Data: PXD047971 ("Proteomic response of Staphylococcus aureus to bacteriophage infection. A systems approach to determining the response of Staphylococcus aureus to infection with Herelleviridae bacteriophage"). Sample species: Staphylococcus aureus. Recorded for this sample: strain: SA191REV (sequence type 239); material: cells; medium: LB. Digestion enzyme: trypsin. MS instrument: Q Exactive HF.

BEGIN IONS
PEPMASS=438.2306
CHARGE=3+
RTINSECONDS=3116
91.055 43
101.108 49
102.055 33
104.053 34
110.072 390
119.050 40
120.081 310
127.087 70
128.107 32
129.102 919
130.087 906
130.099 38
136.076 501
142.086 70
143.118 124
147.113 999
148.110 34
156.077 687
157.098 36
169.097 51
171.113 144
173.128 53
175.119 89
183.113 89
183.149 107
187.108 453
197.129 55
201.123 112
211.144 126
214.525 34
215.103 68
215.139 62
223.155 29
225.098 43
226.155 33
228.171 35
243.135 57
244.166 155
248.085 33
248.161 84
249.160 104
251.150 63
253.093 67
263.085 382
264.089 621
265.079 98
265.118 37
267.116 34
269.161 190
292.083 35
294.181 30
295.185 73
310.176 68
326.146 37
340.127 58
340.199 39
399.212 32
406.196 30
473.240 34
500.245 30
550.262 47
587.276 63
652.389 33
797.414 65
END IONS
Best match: DVVTTPLSHDTK
ID confidence: high
Other contenders: none close
Calculated monoisotopic mass: 1311.6670 Da
Bond coverage: 6 of 11
Measured neutral mass: 1311.670 Da
Order taken from the database: D1-V2, V3-T5, P6-L7, H9-D10
Peak annotations: 147.11: y1, 248.16: y2, 500.25: y4, 587.28: y5, 797.41: y7, 399.21: y7^2, 215.10: b2, 129.10: y1-H2O, 130.09: y1-NH3, 187.11: a2, 340.13: SHD internal, 550.26: PLSHD internal, 101.11: K immonium, 110.07: H immonium